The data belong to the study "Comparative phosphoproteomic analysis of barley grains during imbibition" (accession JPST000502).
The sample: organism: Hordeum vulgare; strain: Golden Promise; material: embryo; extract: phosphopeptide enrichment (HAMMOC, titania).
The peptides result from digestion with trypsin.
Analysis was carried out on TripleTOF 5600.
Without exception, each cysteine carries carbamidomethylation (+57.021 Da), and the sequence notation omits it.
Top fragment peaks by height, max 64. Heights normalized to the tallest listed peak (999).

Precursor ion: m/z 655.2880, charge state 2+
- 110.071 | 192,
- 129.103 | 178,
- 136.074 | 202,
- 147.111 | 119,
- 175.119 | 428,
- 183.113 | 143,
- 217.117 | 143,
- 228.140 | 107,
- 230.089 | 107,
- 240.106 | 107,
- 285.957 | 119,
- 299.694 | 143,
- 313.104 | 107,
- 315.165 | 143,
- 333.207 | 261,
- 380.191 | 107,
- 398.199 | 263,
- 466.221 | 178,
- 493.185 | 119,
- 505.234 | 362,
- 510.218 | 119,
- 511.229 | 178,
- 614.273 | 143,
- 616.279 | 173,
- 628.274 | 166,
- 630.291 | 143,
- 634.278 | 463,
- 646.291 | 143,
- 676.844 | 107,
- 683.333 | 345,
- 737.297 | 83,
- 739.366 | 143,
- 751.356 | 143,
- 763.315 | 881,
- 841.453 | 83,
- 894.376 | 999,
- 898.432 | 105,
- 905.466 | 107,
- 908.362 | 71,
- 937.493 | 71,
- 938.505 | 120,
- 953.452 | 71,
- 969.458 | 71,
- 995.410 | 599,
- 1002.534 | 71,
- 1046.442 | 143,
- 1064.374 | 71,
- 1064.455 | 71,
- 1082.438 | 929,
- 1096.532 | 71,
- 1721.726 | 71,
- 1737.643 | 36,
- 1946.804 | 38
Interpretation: GGLSTMEESGGER, probability 99%
PTMs: none
Elemental formula: C50H84N16O23S
Precursor error: -0.1 ppm
Share of listed intensity explained: 51%
Labelled peaks: y(1) (175.119) | y(5) (505.234) | y(6) (634.278) | y(7) (763.315) | y(8) (894.376) | y(9) (995.410) | y(10) (1082.438) | b(4) (315.165) | y(6)-18 (616.279) | b(5)-18 (398.199) | precursor-18^2 (646.291)